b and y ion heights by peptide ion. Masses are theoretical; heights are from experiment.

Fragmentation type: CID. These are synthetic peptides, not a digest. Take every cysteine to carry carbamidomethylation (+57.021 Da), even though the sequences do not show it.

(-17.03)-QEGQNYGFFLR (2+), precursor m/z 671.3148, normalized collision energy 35
288.203	12	y2+
426.162	7	b4+
435.271	52	y3+
522.767	5	y8++
540.205	18	b5+
551.277	13	y9++
582.340	15	y4+
615.799	2	y10++
639.361	100	y5+
703.268	66	b6+
760.290	14	b7+
802.425	26	y6+
907.358	28	b8+
916.468	19	y7+
1054.427	10	b9+
1167.510	11	b10+

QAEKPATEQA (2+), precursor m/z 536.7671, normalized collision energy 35
200.103	12	b2+
218.114	10	y2+
313.169	1	b6++
329.146	8	b3+
347.156	7	y3+
372.698	2	y7++
428.214	8	b8++
437.219	3	y8++
448.204	11	y4+
457.241	7	b4+
472.738	4	y9++
492.243	47	b9++
519.241	100	y5+
554.293	1	b5+
616.294	34	y6+
625.330	4	b6+
726.378	6	b7+
744.389	14	y7+
855.421	19	b8+
873.431	13	y8+

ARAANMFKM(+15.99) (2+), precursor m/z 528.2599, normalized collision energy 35
166.053	13	y1+
228.146	3	b2+
294.148	17	y2+
299.183	4	b3+
343.654	3	y5++
370.220	7	b4+
381.689	1	b7++
441.217	8	y3+
445.737	8	b8++
484.263	13	b5+
492.741	3	y8++
572.257	4	y4+
615.303	29	b6+
686.300	3	y5+
762.372	100	b7+
828.374	5	y7+
890.466	55	b8+

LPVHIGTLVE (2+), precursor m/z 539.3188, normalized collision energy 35
211.144	6	b2+
247.129	29	y2+
310.213	2	b3+
359.716	5	b7++
360.213	6	y3+
416.258	39	b8++
434.250	2	y8++
447.271	12	b4+
461.261	16	y4+
465.792	100	b9++
482.777	67	y9++
518.282	13	y5+
560.355	15	b5+
617.377	4	b6+
631.366	5	y6+
718.425	16	b7+
768.425	8	y7+
831.509	74	b8+
867.493	6	y8+
930.577	93	b9+
964.546	6	y9+

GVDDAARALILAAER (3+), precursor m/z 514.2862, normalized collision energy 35
157.097	3	b2+
175.119	3	y1+
272.124	4	b3+
280.164	15	y5++
304.162	9	y2+
336.706	9	y6++
343.167	2	b7++
375.199	51	y3+
378.685	7	b8++
387.151	5	b4+
393.248	1	y7++
428.766	4	y8++
435.227	70	b9++
446.236	100	y4+
458.188	4	b5+
491.769	99	b10++
506.817	1	y9++
529.225	2	b6+
542.335	18	y10++
548.311	52	b11++
559.320	92	y5+
577.854	19	y11++
583.830	28	b12++
619.349	15	b13++
635.367	18	y12++
672.404	44	y6+
683.870	3	b14++
685.326	4	b7+
692.881	56	y13++
742.415	1	y14++
756.363	6	b8+
785.488	2	y7+
869.448	28	b9+
982.532	23	b10+

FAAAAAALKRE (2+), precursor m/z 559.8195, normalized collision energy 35
219.113	25	b2+
290.150	31	b3+
304.162	20	y2+
308.692	1	y5++
361.187	18	b4+
379.730	11	y7++
415.248	48	y8++
432.224	51	b5+
450.767	90	y9++
486.285	61	y10++
503.261	24	b6+
545.341	45	y4+
574.298	10	b7+
616.378	62	y5+
687.382	100	b8+
758.452	65	y7+
815.477	2	b9+
829.489	30	y8+
900.526	31	y9+
971.563	16	y10+

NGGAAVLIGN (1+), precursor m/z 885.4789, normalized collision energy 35
300.130	2	b4+
371.167	4	b5+
416.250	2	y4+
470.236	19	b6+
515.319	4	y5+
583.320	43	b7+
586.356	7	y6+
657.393	1	y7+
696.404	100	b8+
714.414	3	y8+
753.425	66	b9+
771.436	30	y9+